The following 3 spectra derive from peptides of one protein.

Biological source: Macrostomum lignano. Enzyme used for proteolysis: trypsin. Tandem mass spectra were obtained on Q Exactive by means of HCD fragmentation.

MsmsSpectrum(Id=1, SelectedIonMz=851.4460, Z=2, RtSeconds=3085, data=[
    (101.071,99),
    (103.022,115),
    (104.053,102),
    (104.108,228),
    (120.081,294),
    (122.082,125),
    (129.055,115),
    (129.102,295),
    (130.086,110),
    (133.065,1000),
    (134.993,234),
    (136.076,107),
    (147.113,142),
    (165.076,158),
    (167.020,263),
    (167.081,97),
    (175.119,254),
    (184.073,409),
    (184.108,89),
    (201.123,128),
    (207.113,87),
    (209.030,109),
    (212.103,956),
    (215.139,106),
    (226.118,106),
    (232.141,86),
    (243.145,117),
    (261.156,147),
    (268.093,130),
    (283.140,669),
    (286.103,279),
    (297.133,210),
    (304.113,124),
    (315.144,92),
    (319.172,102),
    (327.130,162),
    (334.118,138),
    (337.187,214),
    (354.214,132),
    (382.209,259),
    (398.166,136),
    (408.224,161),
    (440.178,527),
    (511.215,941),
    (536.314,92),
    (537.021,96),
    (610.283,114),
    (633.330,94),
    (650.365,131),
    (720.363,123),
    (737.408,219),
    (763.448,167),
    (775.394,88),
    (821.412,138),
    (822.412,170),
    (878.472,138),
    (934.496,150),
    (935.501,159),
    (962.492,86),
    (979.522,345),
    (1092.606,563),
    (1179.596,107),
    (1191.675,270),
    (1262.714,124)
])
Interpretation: [Acetyl]-ADPNAVLTDINKFNK - 0.99
Annotation:
120.081: imm F
129.102: y1-H2O
130.086: y1-NH3
147.113: y1
243.145: y2-H2O
261.156: y2
283.140: int(PNA)
327.130: int(DPN)
382.209: int(PNAV)
398.166: int(DPNA)
408.224: y3
440.178: b4
511.215: b5
536.314: y4
610.283: b6
633.330: y5-NH3
650.365: y5
737.408: y13++
763.448: y6
878.472: y7
962.492: y8-NH3
979.522: y8
1092.606: y9
1191.675: y10
1262.714: y11

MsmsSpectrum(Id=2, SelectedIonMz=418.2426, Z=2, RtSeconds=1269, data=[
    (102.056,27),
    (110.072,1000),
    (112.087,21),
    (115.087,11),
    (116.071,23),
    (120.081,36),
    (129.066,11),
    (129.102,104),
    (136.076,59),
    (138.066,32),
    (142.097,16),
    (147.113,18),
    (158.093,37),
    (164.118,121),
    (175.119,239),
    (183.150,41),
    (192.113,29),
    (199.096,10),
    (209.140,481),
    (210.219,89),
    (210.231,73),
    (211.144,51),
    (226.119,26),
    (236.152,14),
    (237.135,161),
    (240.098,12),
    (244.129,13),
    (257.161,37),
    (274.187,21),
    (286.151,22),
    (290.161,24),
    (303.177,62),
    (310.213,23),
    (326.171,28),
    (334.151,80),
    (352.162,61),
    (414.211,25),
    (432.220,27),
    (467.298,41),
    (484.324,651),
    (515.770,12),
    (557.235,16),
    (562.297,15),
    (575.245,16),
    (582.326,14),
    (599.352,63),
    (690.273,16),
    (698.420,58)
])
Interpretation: HVDPLVR - 0.98
Annotation:
110.072: imm H
112.087: imm R-NH3
158.093: y1-NH3
175.119: y1
183.150: int(PL-CO)
209.140: a2
211.144: int(PL)
237.135: b2
257.161: y2-NH3
274.187: y2
310.213: int(PLV)
326.171: int(DPL)
334.151: b3-H2O
352.162: b3
467.298: y4-NH3
484.324: y4
562.297: b5
582.326: y5-NH3
599.352: y5
698.420: y6

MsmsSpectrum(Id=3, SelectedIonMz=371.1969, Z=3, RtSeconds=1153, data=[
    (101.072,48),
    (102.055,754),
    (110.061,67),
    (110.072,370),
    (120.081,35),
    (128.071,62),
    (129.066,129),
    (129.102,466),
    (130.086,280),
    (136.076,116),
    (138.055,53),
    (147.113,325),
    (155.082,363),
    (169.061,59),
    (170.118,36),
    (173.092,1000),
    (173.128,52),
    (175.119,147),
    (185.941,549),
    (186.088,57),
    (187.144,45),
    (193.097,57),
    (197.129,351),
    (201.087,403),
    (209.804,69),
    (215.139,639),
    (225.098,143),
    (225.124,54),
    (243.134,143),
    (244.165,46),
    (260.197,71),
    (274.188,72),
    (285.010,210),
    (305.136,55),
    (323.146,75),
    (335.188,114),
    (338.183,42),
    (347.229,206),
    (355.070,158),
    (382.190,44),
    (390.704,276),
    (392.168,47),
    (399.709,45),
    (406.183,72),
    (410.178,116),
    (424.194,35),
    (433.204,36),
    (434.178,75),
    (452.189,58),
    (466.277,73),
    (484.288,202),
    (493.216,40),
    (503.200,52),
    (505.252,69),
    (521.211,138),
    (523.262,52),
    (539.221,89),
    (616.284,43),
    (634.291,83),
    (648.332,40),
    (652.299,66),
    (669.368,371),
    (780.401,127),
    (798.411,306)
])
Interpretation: AEIEGQHSLK - 0.99
Annotation:
101.072: imm Q
102.055: imm E
110.072: imm H
129.102: y1-H2O
130.086: y1-NH3
147.113: y1
173.092: a2
201.087: b2
260.197: y2
323.146: int(GQH)
335.188: y6++
338.183: int(HSL)
347.229: y3
390.704: y7-H2O++
399.709: y7++
410.178: int(GQHS)
452.189: int(EGQH)
466.277: y4-H2O
484.288: y4
669.368: y6
780.401: y7-H2O
798.411: y7

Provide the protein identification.
Thymosin beta (BOX15_Mlig018236g1, A0A267EH22).

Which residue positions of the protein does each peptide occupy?
ADPNAVLTDINKFNK (2-16), AEIEGQHSLK (83-92), HVDPLVR (93-99).

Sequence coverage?
Of the 118 residues in the protein, the peptides cover 32, or 27%.